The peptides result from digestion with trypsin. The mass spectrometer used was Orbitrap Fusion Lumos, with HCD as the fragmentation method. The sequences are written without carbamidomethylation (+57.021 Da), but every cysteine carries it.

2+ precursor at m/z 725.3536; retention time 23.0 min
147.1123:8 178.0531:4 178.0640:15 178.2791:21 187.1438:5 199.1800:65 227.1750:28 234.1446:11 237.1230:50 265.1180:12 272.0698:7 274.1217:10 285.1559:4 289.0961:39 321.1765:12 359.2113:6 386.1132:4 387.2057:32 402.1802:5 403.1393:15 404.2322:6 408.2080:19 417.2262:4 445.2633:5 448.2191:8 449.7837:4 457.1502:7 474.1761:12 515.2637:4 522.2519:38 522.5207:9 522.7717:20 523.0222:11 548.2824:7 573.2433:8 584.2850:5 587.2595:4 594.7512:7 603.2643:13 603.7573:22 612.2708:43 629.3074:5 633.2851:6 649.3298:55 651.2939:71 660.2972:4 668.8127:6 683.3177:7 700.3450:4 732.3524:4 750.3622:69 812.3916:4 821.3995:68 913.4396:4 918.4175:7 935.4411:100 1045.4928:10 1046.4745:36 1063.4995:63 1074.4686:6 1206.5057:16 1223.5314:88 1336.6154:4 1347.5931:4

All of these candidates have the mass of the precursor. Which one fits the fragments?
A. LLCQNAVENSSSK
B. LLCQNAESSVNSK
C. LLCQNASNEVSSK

Option: A; peptide: LLCQNAVENSSSK. b and y ions that find a matching peak: 19 for A, 15 for B and 16 for C.

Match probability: 99%
Annotation: [(147.1123, "y1"), (199.1800, "a2"), (227.1750, "b2"), (234.1446, "y2"), (274.1217, "int(LC)"), (285.1559, "int(NAV)"), (289.0961, "int(CQ)"), (321.1765, "y3"), (359.2113, "a3"), (387.2057, "b3"), (402.1802, "int(LCQ)"), (403.1393, "int(CQN)"), (408.2080, "y4"), (474.1761, "int(CQNA)"), (515.2637, "b4"), (522.2519, "y5"), (603.2643, "y11-H2O 2+"), (603.7573, "y11-NH3 2+"), (612.2708, "y11 2+"), (629.3074, "b5"), (633.2851, "y6-H2O"), (651.2939, "y6"), (660.2972, "y12-NH3 2+"), (668.8127, "y12 2+"), (683.3177, "b6-NH3"), (700.3450, "b6"), (732.3524, "y7-H2O"), (750.3622, "y7"), (821.3995, "y8"), (918.4175, "y9-NH3"), (935.4411, "y9"), (1045.4928, "y10-H2O"), (1046.4745, "y10-NH3"), (1063.4995, "y10"), (1206.5057, "y11-NH3"), (1223.5314, "y11"), (1336.6154, "y12")]